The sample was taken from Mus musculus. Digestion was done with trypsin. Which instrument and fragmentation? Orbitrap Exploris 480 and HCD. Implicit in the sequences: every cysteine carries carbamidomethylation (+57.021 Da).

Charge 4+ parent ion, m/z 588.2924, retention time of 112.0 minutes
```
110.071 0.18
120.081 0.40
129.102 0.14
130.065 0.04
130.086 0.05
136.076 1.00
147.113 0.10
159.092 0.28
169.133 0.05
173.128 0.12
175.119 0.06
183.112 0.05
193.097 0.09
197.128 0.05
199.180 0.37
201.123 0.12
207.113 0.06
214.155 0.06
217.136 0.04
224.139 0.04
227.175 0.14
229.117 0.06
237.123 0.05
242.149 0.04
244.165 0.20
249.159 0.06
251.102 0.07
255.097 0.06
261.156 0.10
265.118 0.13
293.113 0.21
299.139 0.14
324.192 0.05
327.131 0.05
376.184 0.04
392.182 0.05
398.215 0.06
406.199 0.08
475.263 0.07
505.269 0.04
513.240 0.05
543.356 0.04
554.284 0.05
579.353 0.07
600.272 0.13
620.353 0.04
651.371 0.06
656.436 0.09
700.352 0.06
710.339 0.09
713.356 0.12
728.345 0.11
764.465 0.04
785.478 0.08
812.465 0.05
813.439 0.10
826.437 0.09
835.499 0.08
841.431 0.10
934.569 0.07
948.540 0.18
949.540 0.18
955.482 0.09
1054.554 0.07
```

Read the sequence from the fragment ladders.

For the precursor at m/z 588.2924 in charge state 4+, the neutral mass is 2349.140 Da.

y series (read from the C-terminus; start 19.018, water plus a proton):
y1 147.113: +128.095 = K
y2 261.156: +114.043 = N
y3 376.184: +115.028 = D
y4 513.240: +137.056 = H
y5 600.272: +87.032 = S
y6 713.356: +113.084 = L/I
y7 826.437: +113.081 = L/I
y8 955.482: +129.045 = E
y9 1054.554: +99.072 = V
From the last y ion to the whole peptide (MH+): 1295.59 = residues not identified by this step

Starting from a proton (1.007), the b series reads from the N-terminus:
b ion 554.284: +553.277 = residues not identified by this step
b ion 728.345: +174.061 = possibly S + S
b ion 841.431: +113.086 = L/I

From b 841.431, y 1054.554 and the neutral mass: 455.17 = residues not identified by this step

Combined: <gap 553.277><gap 174.061>L<gap 455.17>VELLSHDNK. These steps give only the mass of each gap. L stands for leucine or isoleucine, which have the same mass.

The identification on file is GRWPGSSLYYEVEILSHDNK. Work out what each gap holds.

Gap 553.277 -> GRWPG (553.276)
Gap 174.061 -> SS (174.064)
Gap 455.17 -> YYE (455.169)
Peptide mass: 2349.139 Da (calculated).

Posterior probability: 99%
Matched peaks: 147.11 -> y1, 261.16 -> y2, 376.18 -> y3, 513.24 -> y4, 600.27 -> y5, 713.36 -> y6, 826.44 -> y7, 955.48 -> y8, 1054.55 -> y9, 554.28 -> b5, 728.35 -> b7, 841.43 -> b8, 129.10 -> y1-H2O, 130.09 -> y1-NH3, 710.34 -> b7-H2O, 700.35 -> a7, 813.44 -> a8, 392.18 -> internal YEV, 110.07 -> H immonium, 136.08 -> Y immonium, 159.09 -> W immonium